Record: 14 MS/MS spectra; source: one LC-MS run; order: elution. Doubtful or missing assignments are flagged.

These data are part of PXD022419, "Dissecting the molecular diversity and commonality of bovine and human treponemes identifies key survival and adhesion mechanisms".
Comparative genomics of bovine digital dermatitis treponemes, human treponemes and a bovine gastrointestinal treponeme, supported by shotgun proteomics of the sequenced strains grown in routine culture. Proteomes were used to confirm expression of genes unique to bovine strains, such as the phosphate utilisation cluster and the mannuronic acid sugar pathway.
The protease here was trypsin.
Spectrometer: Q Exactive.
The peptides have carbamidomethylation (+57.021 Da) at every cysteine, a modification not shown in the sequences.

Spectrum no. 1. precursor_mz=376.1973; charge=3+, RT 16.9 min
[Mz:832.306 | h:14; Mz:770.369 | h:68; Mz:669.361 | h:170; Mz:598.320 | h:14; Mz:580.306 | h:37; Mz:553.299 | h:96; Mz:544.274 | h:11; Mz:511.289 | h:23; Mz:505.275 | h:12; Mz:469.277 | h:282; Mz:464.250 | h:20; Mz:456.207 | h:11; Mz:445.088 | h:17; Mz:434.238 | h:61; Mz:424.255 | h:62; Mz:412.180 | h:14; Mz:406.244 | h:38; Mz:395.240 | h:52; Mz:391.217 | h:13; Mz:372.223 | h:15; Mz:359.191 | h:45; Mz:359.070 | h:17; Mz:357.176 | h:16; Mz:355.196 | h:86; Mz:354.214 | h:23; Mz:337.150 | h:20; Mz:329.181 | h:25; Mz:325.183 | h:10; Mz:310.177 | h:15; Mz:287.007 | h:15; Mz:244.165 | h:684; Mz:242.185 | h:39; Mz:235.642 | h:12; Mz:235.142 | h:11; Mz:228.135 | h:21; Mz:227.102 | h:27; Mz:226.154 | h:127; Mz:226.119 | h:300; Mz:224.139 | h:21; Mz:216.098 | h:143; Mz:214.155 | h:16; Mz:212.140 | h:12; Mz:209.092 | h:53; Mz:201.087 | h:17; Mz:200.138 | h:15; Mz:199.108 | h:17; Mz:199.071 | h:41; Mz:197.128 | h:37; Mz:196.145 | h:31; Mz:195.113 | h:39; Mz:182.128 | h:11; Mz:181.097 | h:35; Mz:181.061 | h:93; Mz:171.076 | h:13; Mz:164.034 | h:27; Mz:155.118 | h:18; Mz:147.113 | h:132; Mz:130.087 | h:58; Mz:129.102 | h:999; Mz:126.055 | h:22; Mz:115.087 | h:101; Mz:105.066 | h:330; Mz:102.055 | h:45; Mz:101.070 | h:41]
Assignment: IDKPEANPDK (confidence 0.75) / something unlisted (confidence 0.25)
Explained peaks: y1-H2O 129.10 | y1 147.11 | y7 770.37 | y1-NH3 130.09 | y3 359.19 | immonium E 102.06 | y5 544.27 | y4-NH3 456.21
Further peaks fit a co-eluting peptide: SQLKAEPQPK (3+), giving b2 216.10 | y2 244.17 | b3 329.18 | y3 372.22 | y4 469.28 | y5 598.32 | y6 669.36

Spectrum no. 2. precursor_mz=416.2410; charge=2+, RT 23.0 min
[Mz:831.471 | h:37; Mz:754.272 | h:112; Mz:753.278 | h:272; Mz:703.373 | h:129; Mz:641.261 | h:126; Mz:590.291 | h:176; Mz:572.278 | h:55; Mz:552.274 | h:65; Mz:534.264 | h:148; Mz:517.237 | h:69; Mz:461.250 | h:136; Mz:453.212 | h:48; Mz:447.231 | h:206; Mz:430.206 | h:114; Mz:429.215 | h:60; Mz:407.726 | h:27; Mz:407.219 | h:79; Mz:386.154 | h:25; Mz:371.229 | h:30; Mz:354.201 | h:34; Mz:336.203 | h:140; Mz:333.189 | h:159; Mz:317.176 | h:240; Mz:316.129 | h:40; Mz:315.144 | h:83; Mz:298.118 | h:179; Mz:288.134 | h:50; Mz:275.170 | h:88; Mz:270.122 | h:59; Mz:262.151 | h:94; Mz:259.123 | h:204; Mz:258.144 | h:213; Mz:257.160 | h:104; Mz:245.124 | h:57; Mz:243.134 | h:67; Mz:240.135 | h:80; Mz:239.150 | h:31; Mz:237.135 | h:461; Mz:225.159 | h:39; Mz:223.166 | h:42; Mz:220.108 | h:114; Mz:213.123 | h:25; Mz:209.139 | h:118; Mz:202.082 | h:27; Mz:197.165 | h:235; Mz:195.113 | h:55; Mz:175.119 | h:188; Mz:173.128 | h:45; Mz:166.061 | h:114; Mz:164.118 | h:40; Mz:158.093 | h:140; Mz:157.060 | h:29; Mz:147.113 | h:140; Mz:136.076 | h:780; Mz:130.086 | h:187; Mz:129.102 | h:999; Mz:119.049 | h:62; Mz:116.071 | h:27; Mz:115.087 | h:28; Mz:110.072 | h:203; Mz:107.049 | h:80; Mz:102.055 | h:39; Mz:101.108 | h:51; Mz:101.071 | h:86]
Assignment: KLADAWK (confidence 0.75) / something unlisted (confidence 0.25)
Explained peaks: y1-H2O 129.10 | y1-NH3 130.09 | y5 590.29 | y2 333.19 | y1 147.11 | y6 703.37 | y5-H2O 572.28 | a1 101.11 | b2-NH3 225.16 | precursor 831.47 | precursor-NH3 2+ 407.73
Further peaks fit a co-eluting peptide: VHVTDYSNASR (3+), giving y1 175.12 | b2 237.14 | y2 262.15 | b3 336.20 | y4 447.23 | y5 534.26 | b5 552.27

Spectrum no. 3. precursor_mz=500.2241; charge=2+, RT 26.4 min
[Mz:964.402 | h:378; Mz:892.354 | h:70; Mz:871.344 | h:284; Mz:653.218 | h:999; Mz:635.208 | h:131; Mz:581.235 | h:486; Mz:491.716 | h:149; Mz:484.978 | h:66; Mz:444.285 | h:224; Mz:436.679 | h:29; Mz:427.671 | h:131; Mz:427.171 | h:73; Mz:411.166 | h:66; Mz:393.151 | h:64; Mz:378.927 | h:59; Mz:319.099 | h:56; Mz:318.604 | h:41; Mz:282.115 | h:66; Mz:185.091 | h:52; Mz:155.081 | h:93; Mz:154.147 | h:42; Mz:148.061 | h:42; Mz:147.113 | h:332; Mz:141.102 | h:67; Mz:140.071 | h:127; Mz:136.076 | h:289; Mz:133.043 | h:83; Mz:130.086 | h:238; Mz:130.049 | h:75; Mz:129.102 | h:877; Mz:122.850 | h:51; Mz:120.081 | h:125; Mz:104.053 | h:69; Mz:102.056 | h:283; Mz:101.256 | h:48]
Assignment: no reliable match

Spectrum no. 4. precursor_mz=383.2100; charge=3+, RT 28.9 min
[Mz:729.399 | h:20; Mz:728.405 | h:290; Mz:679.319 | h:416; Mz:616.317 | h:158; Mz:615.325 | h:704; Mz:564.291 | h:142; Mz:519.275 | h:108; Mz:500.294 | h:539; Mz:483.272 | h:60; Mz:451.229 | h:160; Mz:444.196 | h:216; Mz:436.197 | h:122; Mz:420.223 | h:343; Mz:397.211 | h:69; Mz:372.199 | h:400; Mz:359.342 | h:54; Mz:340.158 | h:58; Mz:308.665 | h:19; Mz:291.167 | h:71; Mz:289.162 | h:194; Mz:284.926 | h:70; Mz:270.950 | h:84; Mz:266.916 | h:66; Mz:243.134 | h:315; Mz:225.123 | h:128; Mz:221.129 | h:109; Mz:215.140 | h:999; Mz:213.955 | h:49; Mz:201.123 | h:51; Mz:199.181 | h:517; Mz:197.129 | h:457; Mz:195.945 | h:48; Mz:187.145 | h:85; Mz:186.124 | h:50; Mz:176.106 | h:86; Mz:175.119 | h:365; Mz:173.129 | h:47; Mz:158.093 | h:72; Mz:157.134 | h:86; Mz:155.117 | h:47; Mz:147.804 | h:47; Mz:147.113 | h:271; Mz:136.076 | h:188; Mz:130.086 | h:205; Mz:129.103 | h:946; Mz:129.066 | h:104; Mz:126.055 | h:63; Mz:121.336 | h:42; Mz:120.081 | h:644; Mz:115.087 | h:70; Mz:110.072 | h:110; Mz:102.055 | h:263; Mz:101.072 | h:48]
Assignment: LLEIDKM(ox)NR (confidence 0.90)
Mods: oxidation on M7
Formula: C48H86N14O16S
Explained peaks: y5-CH4SO 615.33 | y4-CH4SO 500.29 | a2 199.18 | y5 679.32 | y3-CH4SO 372.20 | y1 175.12 | y6-CH4SO 728.41 | immonium E 102.06 | y2 289.16 | y4 564.29 | y3 436.20 | y1-NH3 158.09

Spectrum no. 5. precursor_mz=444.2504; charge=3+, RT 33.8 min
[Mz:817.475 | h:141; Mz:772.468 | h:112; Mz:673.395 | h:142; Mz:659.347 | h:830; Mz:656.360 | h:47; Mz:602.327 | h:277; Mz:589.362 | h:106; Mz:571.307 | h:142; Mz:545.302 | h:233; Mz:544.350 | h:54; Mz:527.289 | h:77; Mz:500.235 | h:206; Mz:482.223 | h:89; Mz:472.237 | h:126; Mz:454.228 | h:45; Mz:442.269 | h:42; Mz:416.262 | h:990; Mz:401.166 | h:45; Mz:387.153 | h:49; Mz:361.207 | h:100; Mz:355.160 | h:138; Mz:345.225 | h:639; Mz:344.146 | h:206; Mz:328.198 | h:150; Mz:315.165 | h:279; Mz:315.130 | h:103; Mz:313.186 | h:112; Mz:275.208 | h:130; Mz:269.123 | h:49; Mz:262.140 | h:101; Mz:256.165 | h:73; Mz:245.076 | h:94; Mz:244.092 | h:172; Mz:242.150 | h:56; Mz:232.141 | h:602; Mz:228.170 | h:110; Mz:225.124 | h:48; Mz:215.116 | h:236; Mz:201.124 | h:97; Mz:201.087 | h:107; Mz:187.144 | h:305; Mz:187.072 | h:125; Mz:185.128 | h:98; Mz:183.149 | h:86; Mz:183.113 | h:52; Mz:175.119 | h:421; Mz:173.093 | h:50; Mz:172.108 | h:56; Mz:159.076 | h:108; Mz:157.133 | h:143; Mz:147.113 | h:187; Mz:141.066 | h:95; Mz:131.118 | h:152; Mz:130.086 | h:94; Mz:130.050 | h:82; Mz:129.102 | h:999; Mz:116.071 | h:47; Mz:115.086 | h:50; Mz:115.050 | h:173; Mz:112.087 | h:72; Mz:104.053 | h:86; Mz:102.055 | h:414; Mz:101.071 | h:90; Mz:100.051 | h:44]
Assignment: ENIKNGTELGKK (confidence 0.40) / something unlisted (confidence 0.60)
Explained peaks: y1-H2O 129.10 | a1 102.06 | y1 147.11 | b2 244.09 | y2 275.21 | y1-NH3 130.09
Further peaks fit a co-eluting peptide: VKVDEVGGEALGR (3+), giving y1 175.12 | b2 228.17 | y2 232.14 | y3 345.23 | y4 416.26 | b4 442.27 | y5 545.30 | b5 571.31 | y6 602.33 | y7 659.35

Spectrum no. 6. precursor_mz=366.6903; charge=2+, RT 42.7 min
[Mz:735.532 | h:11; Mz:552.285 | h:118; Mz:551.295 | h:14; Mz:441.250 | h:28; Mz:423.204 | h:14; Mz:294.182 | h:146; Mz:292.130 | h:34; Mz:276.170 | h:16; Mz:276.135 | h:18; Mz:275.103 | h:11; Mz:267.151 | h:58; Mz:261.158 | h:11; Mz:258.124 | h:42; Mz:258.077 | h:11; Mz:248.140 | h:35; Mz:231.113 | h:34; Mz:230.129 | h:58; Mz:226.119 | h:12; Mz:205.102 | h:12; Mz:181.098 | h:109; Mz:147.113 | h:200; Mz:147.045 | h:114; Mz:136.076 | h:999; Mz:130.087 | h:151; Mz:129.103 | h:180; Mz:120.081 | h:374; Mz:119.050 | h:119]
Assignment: not identified

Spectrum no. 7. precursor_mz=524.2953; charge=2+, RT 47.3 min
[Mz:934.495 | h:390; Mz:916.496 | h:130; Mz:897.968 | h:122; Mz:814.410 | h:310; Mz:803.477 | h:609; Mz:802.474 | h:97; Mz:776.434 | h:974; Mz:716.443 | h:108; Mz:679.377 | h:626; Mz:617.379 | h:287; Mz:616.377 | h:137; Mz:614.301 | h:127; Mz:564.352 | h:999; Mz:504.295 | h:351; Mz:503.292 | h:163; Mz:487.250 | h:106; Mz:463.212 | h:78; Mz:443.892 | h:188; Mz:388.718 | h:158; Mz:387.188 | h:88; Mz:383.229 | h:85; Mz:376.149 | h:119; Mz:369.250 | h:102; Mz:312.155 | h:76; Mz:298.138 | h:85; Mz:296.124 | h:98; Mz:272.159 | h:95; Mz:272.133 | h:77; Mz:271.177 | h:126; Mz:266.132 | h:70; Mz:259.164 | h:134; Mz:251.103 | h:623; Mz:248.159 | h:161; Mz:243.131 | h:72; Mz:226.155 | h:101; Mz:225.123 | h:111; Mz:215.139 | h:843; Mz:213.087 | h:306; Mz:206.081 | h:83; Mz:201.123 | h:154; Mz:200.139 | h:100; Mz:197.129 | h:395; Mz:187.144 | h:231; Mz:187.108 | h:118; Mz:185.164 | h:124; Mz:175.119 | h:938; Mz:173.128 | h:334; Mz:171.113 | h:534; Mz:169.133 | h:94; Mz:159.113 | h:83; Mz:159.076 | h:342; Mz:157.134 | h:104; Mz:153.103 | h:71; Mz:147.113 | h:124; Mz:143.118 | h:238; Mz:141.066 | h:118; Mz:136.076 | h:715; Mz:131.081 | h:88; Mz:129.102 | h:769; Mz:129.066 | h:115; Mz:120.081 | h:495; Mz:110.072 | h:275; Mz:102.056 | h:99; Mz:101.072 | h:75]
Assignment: IGTPDYILR (confidence 0.90)
Mods: none
Formula: C48H78N12O14
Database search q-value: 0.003
Explained peaks: y4 564.35 | y6 776.43 | y1 175.12 | immonium Y 136.08 | y5 679.38 | b2 171.11 | y8 934.50 | a2 143.12 | y6 2+ 388.72 | y8-H2O 916.50 | y2-NH3 271.18 | internal PDY 376.15 | b3 272.16 | b2-H2O 153.10

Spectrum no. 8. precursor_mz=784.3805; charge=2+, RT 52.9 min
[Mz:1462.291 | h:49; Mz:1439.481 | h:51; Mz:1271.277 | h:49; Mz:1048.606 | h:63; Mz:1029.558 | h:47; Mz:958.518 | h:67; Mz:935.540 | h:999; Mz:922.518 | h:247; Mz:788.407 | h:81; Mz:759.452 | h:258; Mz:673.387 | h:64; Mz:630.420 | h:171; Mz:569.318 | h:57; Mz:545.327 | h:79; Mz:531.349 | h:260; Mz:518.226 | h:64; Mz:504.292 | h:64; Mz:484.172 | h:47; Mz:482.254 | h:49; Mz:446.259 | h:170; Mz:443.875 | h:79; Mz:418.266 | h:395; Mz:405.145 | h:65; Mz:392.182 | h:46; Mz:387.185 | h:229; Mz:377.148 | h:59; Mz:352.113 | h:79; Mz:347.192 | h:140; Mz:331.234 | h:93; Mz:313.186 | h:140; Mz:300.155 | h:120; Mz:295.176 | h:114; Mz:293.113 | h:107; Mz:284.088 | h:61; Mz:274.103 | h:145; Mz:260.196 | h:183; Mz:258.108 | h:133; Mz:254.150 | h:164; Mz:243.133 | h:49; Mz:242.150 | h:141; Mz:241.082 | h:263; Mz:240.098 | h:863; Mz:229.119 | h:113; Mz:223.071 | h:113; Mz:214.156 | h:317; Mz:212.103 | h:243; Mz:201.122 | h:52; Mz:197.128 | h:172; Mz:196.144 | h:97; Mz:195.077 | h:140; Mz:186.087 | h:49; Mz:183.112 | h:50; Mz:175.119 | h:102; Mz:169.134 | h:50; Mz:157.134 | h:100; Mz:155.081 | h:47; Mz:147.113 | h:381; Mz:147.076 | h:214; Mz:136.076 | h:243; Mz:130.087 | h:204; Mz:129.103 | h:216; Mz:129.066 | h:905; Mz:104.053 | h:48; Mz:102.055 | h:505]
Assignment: unidentified
Seems to contain ions of: QIAINAGLDGAVVAEK (2+), giving y1 147.11 | b2 242.15 | b3 313.19 | y3 347.19 | y4 446.26 | y5 545.33 | y7 673.39 | y10 958.52 | y11 1029.56

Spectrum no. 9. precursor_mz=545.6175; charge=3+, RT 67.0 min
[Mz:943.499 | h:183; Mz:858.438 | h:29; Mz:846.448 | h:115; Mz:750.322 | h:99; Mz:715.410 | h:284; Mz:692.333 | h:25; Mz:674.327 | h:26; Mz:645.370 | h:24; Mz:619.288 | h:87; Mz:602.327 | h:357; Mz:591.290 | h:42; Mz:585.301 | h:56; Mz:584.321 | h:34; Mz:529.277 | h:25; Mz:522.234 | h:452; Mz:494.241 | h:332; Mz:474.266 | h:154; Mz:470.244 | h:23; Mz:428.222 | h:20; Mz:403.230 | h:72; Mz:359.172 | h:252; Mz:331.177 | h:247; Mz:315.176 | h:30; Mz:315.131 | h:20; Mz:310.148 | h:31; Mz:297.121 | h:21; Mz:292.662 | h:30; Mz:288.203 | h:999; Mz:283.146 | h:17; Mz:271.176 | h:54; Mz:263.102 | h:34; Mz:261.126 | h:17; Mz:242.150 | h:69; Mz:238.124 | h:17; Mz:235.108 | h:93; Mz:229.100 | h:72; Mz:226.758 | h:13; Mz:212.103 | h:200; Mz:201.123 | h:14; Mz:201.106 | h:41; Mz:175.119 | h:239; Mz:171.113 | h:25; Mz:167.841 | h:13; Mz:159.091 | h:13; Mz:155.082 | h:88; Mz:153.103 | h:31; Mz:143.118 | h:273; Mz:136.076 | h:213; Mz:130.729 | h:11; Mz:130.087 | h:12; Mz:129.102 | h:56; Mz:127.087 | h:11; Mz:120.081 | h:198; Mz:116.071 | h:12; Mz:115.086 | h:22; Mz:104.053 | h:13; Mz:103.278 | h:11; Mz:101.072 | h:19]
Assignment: unknown

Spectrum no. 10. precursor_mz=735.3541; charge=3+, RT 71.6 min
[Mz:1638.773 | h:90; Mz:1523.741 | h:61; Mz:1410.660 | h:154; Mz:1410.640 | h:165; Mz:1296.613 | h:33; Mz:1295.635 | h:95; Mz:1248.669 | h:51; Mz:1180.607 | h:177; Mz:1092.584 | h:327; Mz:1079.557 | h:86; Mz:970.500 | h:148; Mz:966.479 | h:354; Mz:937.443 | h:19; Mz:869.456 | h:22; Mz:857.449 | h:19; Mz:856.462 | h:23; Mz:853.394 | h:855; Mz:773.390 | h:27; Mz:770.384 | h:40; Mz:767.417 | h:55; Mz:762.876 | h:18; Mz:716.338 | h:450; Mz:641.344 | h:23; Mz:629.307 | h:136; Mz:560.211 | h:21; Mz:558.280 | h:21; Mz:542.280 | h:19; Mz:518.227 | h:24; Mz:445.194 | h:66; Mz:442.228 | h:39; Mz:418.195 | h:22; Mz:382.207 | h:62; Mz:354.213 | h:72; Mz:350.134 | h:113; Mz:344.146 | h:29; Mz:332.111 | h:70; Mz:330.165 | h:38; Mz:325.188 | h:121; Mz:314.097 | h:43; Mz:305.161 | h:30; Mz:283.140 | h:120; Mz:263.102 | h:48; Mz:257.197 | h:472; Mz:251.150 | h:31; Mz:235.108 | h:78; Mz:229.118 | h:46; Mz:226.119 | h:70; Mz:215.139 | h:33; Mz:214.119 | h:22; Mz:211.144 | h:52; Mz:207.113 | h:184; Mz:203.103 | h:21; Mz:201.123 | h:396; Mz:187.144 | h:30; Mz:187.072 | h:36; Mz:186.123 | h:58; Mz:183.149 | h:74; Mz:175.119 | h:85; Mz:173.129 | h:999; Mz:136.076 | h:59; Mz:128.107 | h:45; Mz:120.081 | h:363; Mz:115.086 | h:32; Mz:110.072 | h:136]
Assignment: no reliable match
Seems to contain ions of: SLEGMKPINVSFDIDDTLLHSSGYFR (4+), giving y1 175.12 | b2 201.12 | b3 330.17 | b5 518.23 | y5 629.31 | y6 716.34 | y7 853.39 | b8 856.46 | y8 966.48 | b9 970.50 | y9 1079.56 | y10 1180.61 | y11 1295.64 | y12 1410.66 | y13 1523.74 | y14 1638.77

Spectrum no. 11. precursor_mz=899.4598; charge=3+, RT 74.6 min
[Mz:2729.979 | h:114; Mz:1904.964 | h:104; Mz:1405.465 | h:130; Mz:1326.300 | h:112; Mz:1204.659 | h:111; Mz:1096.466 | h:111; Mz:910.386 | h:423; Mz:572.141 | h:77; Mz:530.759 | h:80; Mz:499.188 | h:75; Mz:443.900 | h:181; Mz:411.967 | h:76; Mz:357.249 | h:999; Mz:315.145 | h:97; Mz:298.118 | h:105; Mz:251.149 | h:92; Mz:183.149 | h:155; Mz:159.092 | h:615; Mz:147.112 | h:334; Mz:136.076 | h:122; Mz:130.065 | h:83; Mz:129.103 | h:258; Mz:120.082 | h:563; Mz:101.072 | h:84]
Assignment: LHQTDEGEWQLLFEDGSGAIIPLK (confidence 0.60) / something unlisted (confidence 0.40)
Explained peaks: y3 357.25 | immonium W 159.09 | immonium F 120.08 | b8 910.39 | y1 147.11 | y1-H2O 129.10 | b9 1096.47 | internal WQ 315.15 | b2 251.15 | immonium Q 101.07

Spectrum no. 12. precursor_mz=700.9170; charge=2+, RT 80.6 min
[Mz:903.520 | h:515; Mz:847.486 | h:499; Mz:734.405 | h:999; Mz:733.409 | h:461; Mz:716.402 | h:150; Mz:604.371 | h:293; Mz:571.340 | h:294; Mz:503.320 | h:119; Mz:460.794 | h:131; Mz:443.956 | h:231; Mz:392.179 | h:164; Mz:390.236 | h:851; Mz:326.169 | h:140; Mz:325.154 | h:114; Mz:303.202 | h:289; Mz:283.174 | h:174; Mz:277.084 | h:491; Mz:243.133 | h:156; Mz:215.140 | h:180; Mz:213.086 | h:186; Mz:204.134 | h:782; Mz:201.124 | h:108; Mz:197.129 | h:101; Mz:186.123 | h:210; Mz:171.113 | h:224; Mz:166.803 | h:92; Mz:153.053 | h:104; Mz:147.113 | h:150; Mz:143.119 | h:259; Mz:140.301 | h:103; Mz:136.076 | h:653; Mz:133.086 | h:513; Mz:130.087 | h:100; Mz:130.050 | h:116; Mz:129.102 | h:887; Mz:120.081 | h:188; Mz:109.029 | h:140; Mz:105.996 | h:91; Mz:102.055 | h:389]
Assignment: not identified
Seems to contain ions of: KTILDYLM(ox)EAGLETISVGK (3+), giving y1 147.11 | y2 204.13 | y3 303.20 | y4 390.24 | y5 503.32 | y7 733.41 | b6 734.41 | y9 903.52

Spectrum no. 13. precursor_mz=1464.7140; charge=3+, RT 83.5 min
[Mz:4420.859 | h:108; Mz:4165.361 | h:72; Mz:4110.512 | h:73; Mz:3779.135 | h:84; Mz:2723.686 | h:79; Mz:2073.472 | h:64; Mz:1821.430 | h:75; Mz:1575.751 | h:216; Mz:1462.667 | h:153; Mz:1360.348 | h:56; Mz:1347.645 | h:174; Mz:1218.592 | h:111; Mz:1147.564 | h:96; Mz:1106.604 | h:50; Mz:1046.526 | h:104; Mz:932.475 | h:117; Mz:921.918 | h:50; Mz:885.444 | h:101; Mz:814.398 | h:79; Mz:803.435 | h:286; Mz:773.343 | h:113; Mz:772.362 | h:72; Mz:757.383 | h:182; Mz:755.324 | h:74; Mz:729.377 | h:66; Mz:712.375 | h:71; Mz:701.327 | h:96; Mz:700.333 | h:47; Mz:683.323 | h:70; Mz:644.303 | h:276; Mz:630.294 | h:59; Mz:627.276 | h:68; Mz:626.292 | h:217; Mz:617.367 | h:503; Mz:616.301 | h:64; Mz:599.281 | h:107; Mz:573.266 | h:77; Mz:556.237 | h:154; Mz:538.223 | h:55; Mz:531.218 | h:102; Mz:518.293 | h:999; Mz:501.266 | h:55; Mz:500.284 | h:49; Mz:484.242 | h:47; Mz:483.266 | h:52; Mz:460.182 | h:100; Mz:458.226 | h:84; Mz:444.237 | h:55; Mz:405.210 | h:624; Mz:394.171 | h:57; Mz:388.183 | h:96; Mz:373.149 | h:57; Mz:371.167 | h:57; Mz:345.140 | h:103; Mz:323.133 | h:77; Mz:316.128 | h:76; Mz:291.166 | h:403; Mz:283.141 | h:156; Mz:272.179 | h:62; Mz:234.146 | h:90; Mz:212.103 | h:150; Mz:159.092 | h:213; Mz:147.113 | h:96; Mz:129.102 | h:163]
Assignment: unidentified

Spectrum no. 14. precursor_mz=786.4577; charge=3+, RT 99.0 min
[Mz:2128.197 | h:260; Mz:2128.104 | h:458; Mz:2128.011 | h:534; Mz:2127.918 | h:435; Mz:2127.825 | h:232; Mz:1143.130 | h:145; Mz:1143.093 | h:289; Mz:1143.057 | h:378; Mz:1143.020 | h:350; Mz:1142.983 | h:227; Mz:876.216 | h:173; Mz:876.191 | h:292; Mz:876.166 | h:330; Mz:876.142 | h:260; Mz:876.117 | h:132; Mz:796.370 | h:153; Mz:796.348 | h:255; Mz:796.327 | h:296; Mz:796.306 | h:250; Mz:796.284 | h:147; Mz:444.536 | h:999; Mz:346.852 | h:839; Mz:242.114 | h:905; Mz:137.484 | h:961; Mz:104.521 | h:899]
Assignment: no confident match